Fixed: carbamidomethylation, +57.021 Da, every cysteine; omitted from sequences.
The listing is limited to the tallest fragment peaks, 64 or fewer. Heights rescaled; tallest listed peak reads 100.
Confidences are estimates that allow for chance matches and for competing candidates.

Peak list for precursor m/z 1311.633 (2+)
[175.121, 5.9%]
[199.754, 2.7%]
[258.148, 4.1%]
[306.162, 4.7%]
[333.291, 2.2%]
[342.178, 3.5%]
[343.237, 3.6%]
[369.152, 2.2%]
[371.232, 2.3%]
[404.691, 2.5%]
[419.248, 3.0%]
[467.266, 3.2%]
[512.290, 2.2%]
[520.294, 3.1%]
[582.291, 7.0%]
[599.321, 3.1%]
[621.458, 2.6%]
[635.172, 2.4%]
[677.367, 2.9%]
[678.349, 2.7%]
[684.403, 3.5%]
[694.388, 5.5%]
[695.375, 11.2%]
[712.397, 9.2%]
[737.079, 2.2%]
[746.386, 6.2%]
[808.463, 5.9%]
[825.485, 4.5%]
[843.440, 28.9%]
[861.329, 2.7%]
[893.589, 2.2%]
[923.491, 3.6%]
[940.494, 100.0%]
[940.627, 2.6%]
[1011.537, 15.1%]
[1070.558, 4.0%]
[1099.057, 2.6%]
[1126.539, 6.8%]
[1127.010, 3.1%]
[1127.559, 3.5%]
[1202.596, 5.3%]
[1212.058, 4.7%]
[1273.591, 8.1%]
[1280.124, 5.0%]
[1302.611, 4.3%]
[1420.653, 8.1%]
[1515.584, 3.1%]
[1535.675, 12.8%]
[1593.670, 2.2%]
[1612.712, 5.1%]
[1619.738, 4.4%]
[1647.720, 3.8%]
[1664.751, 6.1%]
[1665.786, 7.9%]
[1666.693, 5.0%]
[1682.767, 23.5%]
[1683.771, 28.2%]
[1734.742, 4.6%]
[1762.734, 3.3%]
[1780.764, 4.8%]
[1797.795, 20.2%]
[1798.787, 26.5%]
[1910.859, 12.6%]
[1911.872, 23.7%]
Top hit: SLGINNLLDFDFM[Oxidation]DAPPPETLMR
Chance of being right: 99%
Modifications: oxidation on M13
Calculated monoisotopic mass: 2621.2506 Da
Cleavages seen: 18 of 22
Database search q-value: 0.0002
Protein match: Pre-mRNA-splicing factor ATP-dependent RNA helicase-like protein cdc28 (cdc28, Q10752)
Location: 788-810
Organism: Schizosaccharomyces pombe
Precursor neutral mass: 2621.251 Da
What each peak is: 175.12 y1, 258.15 b3, 306.16 y2, 342.18 internal INN, 343.24 a4, 371.23 b4, 419.25 y3, 467.27 b5-H2O, 520.29 y4, 582.29 b6-NH3, 599.32 b6, 684.40 a7, 694.39 b7-H2O, 695.38 b7-NH3, 712.40 b7, 746.39 y6, 808.46 b8-NH3, 825.49 b8, 843.44 y7, 923.49 b9-NH3, 940.49 b9, 1011.54 y9, 1070.56 b10-NH3, 1126.54 y10, 1202.60 b11, 1273.59 y11, 1302.61 precursor-H2O 2+, 1420.65 y12, 1535.68 y13, 1664.75 b15-H2O, 1682.77 b15, 1683.77 b15 M+1, 1780.76 y15-NH3, 1797.80 y15, 1798.79 y15 M+1, 1910.86 y16, 1911.87 y16 M+1

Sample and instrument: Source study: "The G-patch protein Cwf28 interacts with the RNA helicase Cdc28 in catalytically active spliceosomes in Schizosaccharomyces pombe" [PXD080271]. Derived from Schizosaccharomyces pombe. The study asks which proteins associate with the essential fission yeast G-patch protein Cwf28, to place it within the spliceosome. Native Cwf28-containing complexes were isolated by tandem affinity purification from a TAP-tagged strain and identified by LC-MS/MS. Two biological replicates were each measured in technical duplicate, with no control pulldown. The sample: strain: h- cwf28-TAP::KanMX4; genotype: Cwf28 C-terminally TAP-tagged; material: tandem affinity purification eluate from cells; treatment: bait: Cwf28-TAP; medium: YE + 5S, 32 °C; extract: tandem affinity purification, tryptic digest. Proteolysis: trypsin. Instrument = LTQ Orbitrap Elite; fragmentation = HCD.